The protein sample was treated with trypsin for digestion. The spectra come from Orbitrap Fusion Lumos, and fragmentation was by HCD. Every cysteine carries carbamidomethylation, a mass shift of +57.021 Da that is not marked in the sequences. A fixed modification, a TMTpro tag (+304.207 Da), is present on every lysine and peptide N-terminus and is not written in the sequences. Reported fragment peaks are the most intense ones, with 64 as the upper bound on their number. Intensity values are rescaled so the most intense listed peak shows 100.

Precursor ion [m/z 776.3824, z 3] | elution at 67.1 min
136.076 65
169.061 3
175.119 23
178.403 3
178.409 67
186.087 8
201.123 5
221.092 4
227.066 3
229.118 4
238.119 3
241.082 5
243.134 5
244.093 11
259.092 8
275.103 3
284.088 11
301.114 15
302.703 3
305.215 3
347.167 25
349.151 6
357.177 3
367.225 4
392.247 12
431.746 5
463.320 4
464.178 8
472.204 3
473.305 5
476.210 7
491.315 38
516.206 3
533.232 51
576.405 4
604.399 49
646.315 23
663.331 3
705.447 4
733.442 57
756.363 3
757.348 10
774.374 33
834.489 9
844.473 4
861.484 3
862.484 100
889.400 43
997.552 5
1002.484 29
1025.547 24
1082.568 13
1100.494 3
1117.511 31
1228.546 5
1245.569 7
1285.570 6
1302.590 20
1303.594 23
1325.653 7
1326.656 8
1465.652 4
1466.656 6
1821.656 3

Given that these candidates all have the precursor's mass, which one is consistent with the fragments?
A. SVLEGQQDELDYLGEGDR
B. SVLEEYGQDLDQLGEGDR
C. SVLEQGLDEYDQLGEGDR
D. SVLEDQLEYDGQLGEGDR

B fits best.

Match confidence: 99%
Explained peaks: imm(Y) 136.076; y1 175.119; int GQ 186.087; int DL-CO 201.123; int YG 221.092; int DL 229.118; int EE-H2O 241.082; int LE 243.134; int QD 244.093; int EE 259.092; int GQD 301.114; tag ion 305.215; y3 347.167; int YGQ 349.151; int QDL 357.177; b1 392.247; a2 463.320; int YGQD 464.178; int QDLD 472.204; b2-H2O 473.305; y4 476.210; b2 491.315; y5-NH3 516.206; y5 533.232; a3 576.405; b3 604.399; y6 646.315; a4 705.447; b4 733.442; y7-H2O 756.363; y7-NH3 757.348; y7 774.374; a5 834.489; b5-H2O 844.473; b5 862.484; y8 889.400; a6 997.552; y9 1002.484; b6 1025.547; b7 1082.568; y10-NH3 1100.494; y10 1117.511; y11-NH3 1228.546; y11 1245.569; y12-NH3 1285.570; y12 1302.590; y12 isotope 1303.594; b9 1325.653; b9 isotope 1326.656; y13 1465.652; y13 isotope 1466.656